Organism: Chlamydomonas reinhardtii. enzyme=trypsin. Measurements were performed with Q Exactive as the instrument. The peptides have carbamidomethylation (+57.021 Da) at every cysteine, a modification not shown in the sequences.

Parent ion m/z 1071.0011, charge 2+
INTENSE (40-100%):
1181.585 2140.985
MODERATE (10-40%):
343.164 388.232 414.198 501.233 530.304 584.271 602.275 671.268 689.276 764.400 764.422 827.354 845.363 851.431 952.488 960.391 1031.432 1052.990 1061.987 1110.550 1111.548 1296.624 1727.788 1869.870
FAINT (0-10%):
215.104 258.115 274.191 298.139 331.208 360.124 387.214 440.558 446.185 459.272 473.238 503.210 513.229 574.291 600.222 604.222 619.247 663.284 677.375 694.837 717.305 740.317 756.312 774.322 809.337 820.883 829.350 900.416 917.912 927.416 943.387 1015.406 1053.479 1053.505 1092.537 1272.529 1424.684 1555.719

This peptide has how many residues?
Peptide length = 24 residues.

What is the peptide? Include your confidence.
1. DGVAASTDGADAGTTSSFAAGGVR - 99%

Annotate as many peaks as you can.
mz,ion
274.191,y2
331.208,y3
388.232,y4
459.272,y5
530.304,y6
677.375,y7
764.400,y8
851.431,y9
952.488,y10
1110.550,y12
1181.585,y13
1296.624,y14
1424.684,y16
820.883,y18++
1727.788,y19
1869.870,y21
343.164,b4
414.198,b5
501.233,b6
602.275,b7
717.305,b8
774.322,b9
845.363,b10
960.391,b11
1031.432,b12
1092.537,y12-H2O
584.271,b7-H2O
756.312,b9-H2O
827.354,b10-H2O
1272.529,b15-H2O
473.238,a6
1061.987,precursor-H2O++
2140.985,precursor
1111.548,y12 13C

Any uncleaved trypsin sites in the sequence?
It has none.